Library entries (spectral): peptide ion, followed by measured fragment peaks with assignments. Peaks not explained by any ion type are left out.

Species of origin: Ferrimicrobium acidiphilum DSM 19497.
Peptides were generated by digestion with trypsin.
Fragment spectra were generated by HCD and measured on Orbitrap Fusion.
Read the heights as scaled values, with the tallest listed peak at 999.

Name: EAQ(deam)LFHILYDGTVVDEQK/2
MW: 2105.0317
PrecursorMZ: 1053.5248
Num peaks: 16
404.21 218 y(3)
618.30 192 y(5)
727.34 416 b(6)
758.89 217 y(13)++
832.42 207 y(14)++
840.43 480 b(7)
875.45 442 y(8)
953.51 389 b(8)
990.48 266 y(9)
1044.52 999 parent-H2O++
1153.54 427 y(10)
1231.59 240 b(10)
1266.63 950 y(11)
1379.71 376 y(12)
1516.77 552 y(13)
1702.85 300 b(15)
Chance of being right: 0.95

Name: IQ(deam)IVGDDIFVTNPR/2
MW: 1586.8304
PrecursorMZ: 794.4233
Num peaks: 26
185.16 67 int(IV-CO)
213.16 61 int(IV)
215.14 96 a(2)
243.13 486 b(2)
272.17 60 y(2)
342.20 21 int(Q(deam)IV)
356.22 279 b(3)
386.22 64 y(3)
427.29 46 a(4)
455.29 67 b(4)
487.26 171 y(4)
586.33 136 y(5)
616.82 33 y(11)++
673.36 40 y(12)++
673.86 45 y(12)++ isotope
724.35 35 b(7)-H2O
733.40 359 y(6)
742.37 60 b(7)
846.49 104 y(7)
855.44 32 b(8)
961.51 126 y(8)
1076.54 160 y(9)
1115.55 27 y(10)-H2O
1133.56 999 y(10)
1232.63 570 y(11)
1345.72 198 y(12)
Chance of being right: 0.98

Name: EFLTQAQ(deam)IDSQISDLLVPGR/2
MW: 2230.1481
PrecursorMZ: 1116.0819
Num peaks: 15
175.12 33 y(1)
277.12 48 b(2)
329.19 999 y(3)
428.26 191 y(4)
654.42 44 y(6)
819.38 72 b(7)
856.49 111 y(8)
969.57 54 y(9)
1184.66 85 y(11)
1299.69 175 y(12)
1412.77 129 y(13)
1541.83 138 y(14)
1612.87 166 y(15)
1740.89 65 y(16)
1803.91 52 b(16)
Chance of being right: 0.98

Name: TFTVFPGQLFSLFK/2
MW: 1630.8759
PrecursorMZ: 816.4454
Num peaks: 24
173.13 69 int(TV-CO)
201.12 93 int(TV)
221.13 276 a(2)
249.12 183 b(2)
283.14 77 int(PGQ)
294.18 46 y(2)
332.16 400 b(3)-H2O
350.17 161 b(3)
396.22 49 int(PGQL)
431.23 234 b(4)-H2O
449.24 47 b(4)
494.30 108 y(4)
518.80 146 y(9)++
592.33 98 y(10)++
641.37 82 y(5)
754.45 48 y(6)
939.53 110 y(8)
1018.58 55 y(9)-H2O
1036.58 999 y(9)
1183.65 430 y(10)
1282.71 96 y(11)
1283.72 114 y(11) isotope
1383.77 142 y(12)
1384.77 150 y(12) isotope
Chance of being right: 0.99